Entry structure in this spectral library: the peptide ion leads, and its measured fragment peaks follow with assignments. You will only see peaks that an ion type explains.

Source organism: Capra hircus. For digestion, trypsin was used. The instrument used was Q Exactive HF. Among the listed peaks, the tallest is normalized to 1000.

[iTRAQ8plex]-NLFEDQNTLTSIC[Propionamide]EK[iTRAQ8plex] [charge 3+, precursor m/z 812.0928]
- 101.071 / 119 = Q immonium
- 102.055 / 120 = E immonium
- 198.087 / 163 = int NT-H2O
- 216.098 / 205 = int NT
- 244.093 / 174 = int DQ
- 277.118 / 90 = int FE
- 305.208 / 191 = cleaved tag
- 377.704 / 75 = y3²⁺
- 419.251 / 822 = b1
- 451.314 / 588 = y1
- 504.339 / 255 = a2
- 532.335 / 1000 = b2
- 562.347 / 82 = y2-H2O
- 580.358 / 335 = y2
- 651.414 / 158 = a3
- 679.402 / 607 = b3
- 754.403 / 677 = y3
- 808.444 / 512 = b4
- 867.483 / 115 = y4
- 923.475 / 613 = b5
- 954.514 / 207 = y5
- 1023.534 / 85 = a6
- 1051.534 / 415 = b6
- 1055.573 / 202 = y6
- 1165.576 / 208 = b7
- 1248.611 / 151 = b8-H2O
Posterior probability: 0.90

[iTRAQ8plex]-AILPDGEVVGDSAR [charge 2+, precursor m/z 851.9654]
- 112.087 / 33 = R-NH3 immonium
- 158.093 / 49 = y1-NH3
- 175.119 / 277 = y1
- 213.089 / 43 = int PD
- 246.156 / 31 = y2
- 270.110 / 37 = int PDG
- 286.141 / 30 = int GEV
- 316.162 / 36 = y3-NH3
- 333.189 / 486 = y3
- 348.251 / 58 = a1
- 376.246 / 1000 = b1
- 399.152 / 112 = int PDGE
- 448.217 / 28 = y4
- 461.336 / 164 = a2
- 489.330 / 434 = b2
- 498.219 / 91 = int PDGEV
- 505.234 / 58 = y5
- 574.420 / 34 = a3
- 587.278 / 30 = y6-NH3
- 597.288 / 33 = int PDGEVV
- 602.413 / 162 = b3
- 604.305 / 51 = y6
- 703.374 / 90 = y7
- 871.428 / 32 = y9-H2O
- 889.437 / 596 = y9
- 1000.560 / 40 = b7
- 1004.465 / 78 = y10
- 1083.508 / 28 = y11-H2O
- 1084.497 / 39 = y11-NH3
- 1101.517 / 497 = y11
- 1214.606 / 214 = y12
- 1327.688 / 162 = y13
Posterior probability: 0.99

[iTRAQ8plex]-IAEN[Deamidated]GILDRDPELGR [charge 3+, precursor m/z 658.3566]
- 102.055 / 70 = E immonium
- 112.087 / 126 = R-NH3 immonium
- 158.093 / 115 = y1-NH3
- 175.119 / 319 = y1
- 215.113 / 90 = y2-NH3
- 227.102 / 86 = int PE
- 232.141 / 57 = y2
- 272.135 / 81 = int DR
- 328.199 / 54 = y3-NH3
- 340.189 / 44 = int PEL
- 345.225 / 213 = y3
- 390.298 / 66 = a1
- 418.294 / 286 = b1
- 421.728 / 168 = y7²⁺
- 489.330 / 100 = b2
- 553.311 / 51 = y5-H2O
- 554.297 / 55 = y5-NH3
- 571.321 / 1000 = y5
- 618.376 / 67 = b3
- 620.837 / 327 = y11²⁺
- 678.350 / 64 = y12²⁺
- 678.853 / 65 = y12²⁺ 13C
- 686.348 / 50 = y6
- 733.401 / 82 = b4
- 790.420 / 78 = b5
- 825.422 / 45 = y7-NH3
- 940.451 / 48 = y8-NH3
- 1053.532 / 54 = y9-NH3
Posterior probability: 0.99

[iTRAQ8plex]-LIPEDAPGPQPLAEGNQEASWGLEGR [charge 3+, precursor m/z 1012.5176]
- 101.071 / 45 = Q immonium
- 127.086 / 38 = int PG-CO
- 155.081 / 126 = int PG
- 158.093 / 38 = y1-NH3
- 173.093 / 48 = int AE-CO
- 175.119 / 66 = y1
- 183.149 / 247 = int IP-CO
- 198.123 / 43 = int PQ-CO
- 201.087 / 36 = int AE
- 211.144 / 207 = int IP
- 226.119 / 291 = int PQ
- 232.141 / 268 = y2
- 252.132 / 38 = int PGP
- 282.182 / 104 = int PLA
- 283.142 / 86 = int GPQ
- 305.210 / 98 = cleaved tag
- 342.130 / 97 = int PED
- 361.184 / 83 = y3
- 380.193 / 363 = int PGPQ
- 390.297 / 97 = a1
- 413.168 / 74 = int PEDA
- 418.293 / 1000 = b1
- 474.266 / 62 = y4
- 503.386 / 126 = a2
- 531.287 / 192 = y5
- 531.377 / 999 = b2
- 717.367 / 113 = y6
- 757.473 / 51 = b4
- 804.409 / 151 = y7
- 872.505 / 332 = b5
- 875.437 / 203 = y8
- 943.535 / 376 = b6
- 1004.478 / 165 = y9
- 1097.620 / 115 = b8
- 1132.537 / 63 = y10
- 1246.590 / 65 = y11
- 1303.612 / 169 = y12
- 1322.719 / 77 = b10
- 1415.640 / 36 = y13-NH3
- 1432.655 / 94 = y13
- 1503.688 / 104 = y14
- 1616.748 / 37 = y15
- 1713.841 / 137 = y16
Posterior probability: 0.99

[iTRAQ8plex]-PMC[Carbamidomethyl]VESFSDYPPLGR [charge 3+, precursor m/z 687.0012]
- 102.055 / 157 = E immonium
- 112.087 / 76 = R-NH3 immonium
- 133.043 / 359 = C(cam) immonium
- 136.076 / 970 = Y immonium
- 158.092 / 81 = y1-NH3
- 175.119 / 389 = y1
- 207.113 / 185 = int SF-CO
- 211.144 / 90 = int PL
- 221.642 / 82 = y4²⁺
- 232.141 / 84 = y2
- 235.109 / 164 = int SF
- 270.169 / 267 = y5²⁺
- 425.253 / 98 = y4-NH3
- 442.278 / 489 = y4
- 505.309 / 132 = a2
- 522.303 / 276 = y5-NH3
- 533.301 / 396 = b2
- 539.330 / 1000 = y5
- 665.333 / 96 = a3
- 693.329 / 414 = b3
- 702.396 / 656 = y6
- 792.398 / 158 = b4
- 817.424 / 120 = y7
- 904.441 / 310 = y8
- 921.447 / 197 = b5
- 990.472 / 104 = b6-H2O
- 1008.486 / 117 = b6
- 1138.537 / 81 = y10
Posterior probability: 0.99